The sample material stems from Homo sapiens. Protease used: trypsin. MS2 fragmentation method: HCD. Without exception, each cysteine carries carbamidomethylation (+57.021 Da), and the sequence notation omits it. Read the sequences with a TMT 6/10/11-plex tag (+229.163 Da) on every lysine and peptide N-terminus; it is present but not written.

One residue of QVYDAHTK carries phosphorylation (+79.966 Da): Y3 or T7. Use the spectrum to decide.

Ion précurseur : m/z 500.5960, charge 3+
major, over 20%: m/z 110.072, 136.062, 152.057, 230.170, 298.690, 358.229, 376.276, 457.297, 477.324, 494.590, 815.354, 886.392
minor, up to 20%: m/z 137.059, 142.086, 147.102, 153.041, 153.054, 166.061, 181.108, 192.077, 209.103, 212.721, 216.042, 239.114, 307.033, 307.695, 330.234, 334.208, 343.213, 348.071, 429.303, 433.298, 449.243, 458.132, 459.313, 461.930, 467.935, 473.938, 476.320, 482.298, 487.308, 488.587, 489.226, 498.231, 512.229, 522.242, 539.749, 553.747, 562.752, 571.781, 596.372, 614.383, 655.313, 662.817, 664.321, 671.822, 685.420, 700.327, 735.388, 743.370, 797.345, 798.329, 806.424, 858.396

Evidence: y2 at 477.324, b4 at 815.354 and b5 at 886.392. Fits Y3. Does not fit T7. Assigned site Y3: QVY[Phospho]DAHTK.

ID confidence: 0.99
Ions assigned:
m/z 110.072: H immonium
m/z 181.108: int AH-CO
m/z 209.103: int AH
m/z 216.042: Y(ph) immonium
m/z 230.170: cleaved tag
m/z 239.114: int HT
m/z 298.690: y3-H2O^2+
m/z 307.695: y3^2+
m/z 330.234: a1
m/z 334.208: y4-H2O^2+
m/z 343.213: y4^2+
m/z 358.229: b1
m/z 376.276: y1
m/z 429.303: a2
m/z 457.297: b2
m/z 458.132: int VY[Phospho]D
m/z 459.313: y2-H2O
m/z 467.935: p-H3PO4^3+
m/z 477.324: y2
m/z 494.590: p-H2O^3+
m/z 512.229: b6^2+
m/z 522.242: y6^2+
m/z 553.747: b7-H2O^2+
m/z 562.752: b7^2+
m/z 571.781: y7^2+
m/z 596.372: y3-H2O
m/z 614.383: y3
m/z 685.420: y4
m/z 700.327: b3
m/z 797.345: b4-H2O
m/z 798.329: b4-NH3
m/z 815.354: b4
m/z 858.396: a5
m/z 886.392: b5